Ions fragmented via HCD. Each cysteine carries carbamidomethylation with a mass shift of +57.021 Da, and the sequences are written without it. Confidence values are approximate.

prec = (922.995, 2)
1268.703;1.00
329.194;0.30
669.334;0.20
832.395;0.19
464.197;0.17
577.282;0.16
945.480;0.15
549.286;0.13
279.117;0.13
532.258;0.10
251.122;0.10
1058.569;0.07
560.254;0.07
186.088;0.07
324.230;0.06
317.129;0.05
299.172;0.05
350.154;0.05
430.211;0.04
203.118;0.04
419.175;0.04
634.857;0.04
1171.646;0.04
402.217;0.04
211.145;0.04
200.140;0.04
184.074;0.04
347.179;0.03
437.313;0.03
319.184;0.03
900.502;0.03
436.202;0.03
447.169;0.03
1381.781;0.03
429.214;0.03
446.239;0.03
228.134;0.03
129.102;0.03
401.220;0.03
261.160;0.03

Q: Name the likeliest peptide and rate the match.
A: FMANIPLLLYPQDGPR
Confidence: high, 99%
Close rivals: none close

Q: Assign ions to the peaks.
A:
329.194,y3
669.334,y6
832.395,y7
945.480,y8
1058.569,y9
1171.646,y10
1268.703,y11
634.857,y11++
1381.781,y12
279.117,b2
350.154,b3
464.197,b4
577.282,b5
900.502,b8
447.169,b4-NH3
560.254,b5-NH3
251.122,a2
436.202,a4
549.286,a5
186.088,internal-AN
200.140,internal-NI-CO
211.145,internal-IP
228.134,internal-NI
299.172,internal-ANI
317.129,internal-MAN
324.230,internal-IPL
430.211,internal-MANI
437.313,internal-IPLL

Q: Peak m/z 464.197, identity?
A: Ion b4 is the peak at m/z 464.197: the first 4 residues (FMAN), charge 1+.

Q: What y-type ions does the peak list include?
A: y3, y6, y7, y8, y9, y10, y11 and y12.

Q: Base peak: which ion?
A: m/z 1268.703 is assigned as y11, that is, the last 11 residues (PLLLYPQDGPR), charge 1+.

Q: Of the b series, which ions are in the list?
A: b2, b3, b4, b5 and b8.